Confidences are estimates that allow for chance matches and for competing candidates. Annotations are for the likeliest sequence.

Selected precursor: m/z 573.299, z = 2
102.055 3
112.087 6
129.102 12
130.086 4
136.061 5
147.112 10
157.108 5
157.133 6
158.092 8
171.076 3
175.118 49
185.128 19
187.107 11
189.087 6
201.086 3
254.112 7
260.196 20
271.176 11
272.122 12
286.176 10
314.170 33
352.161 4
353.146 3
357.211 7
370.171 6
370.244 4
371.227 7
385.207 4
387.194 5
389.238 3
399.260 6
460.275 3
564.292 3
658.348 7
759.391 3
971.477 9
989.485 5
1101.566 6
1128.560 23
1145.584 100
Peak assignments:
1145.58 precursor+
175.12 y1+
971.48 b9+
158.09 y1-NH3+
658.35 b6+
370.17 b3-NH3+
112.09 immonium R-NH3
387.19 b3+
989.49 y9+
157.11 y1-H2O+
759.39 y7+
564.29 precursor-H2O++
102.06 immonium E
Top hit: RTEITGPTDR, probable, 90%
Matched intensity: 46%
Bond coverage: 4 of 9
Precursor neutral mass: 1144.583 Da
Order taken from the database: T2-E3, I4-G6, P7-D9

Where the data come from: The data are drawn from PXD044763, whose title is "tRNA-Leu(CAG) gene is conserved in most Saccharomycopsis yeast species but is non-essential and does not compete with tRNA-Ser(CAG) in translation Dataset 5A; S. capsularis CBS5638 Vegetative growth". Source species: Saccharomycopsis capsularis. Sample conditions: strain: CBS5638; material: cells; time: 3 days (vegetative growth); medium: YPD agar. Enzymatic digestion was performed using trypsin. Measured on Q Exactive. These are deconvoluted peaks, so an ion of higher charge, the precursor included, can appear at its 1+ m/z.